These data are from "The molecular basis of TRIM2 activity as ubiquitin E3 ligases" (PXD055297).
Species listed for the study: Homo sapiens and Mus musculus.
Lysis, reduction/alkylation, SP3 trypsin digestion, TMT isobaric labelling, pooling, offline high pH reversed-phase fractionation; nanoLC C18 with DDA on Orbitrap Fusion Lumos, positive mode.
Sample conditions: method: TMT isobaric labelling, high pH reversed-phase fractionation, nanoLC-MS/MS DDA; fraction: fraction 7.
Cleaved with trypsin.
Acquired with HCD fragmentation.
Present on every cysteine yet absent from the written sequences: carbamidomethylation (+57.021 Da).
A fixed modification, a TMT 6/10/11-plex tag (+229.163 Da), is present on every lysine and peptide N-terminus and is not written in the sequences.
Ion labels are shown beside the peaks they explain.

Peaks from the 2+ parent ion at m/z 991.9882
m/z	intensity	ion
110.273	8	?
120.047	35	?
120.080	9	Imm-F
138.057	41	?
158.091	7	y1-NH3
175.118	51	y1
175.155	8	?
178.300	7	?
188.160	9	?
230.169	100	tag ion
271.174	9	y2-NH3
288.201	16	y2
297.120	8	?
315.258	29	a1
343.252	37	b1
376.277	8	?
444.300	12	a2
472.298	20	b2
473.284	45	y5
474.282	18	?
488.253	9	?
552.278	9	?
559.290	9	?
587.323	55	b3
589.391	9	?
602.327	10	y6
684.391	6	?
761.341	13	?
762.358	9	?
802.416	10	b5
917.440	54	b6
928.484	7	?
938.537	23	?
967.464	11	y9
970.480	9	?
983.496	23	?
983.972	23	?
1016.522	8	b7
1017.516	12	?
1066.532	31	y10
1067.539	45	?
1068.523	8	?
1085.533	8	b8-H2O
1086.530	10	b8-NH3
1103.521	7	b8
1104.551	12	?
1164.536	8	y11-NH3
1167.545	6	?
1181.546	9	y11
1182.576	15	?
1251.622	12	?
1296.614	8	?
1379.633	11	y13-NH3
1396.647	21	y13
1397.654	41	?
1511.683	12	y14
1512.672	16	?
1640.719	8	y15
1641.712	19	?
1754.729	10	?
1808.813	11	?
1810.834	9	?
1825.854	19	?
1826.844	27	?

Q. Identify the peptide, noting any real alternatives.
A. LEDTNDVSFMEGGALR
Estimated probability: 0.99

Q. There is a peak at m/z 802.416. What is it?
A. m/z 802.416 = b5; the first 5 residues (LEDTN), charge 1+.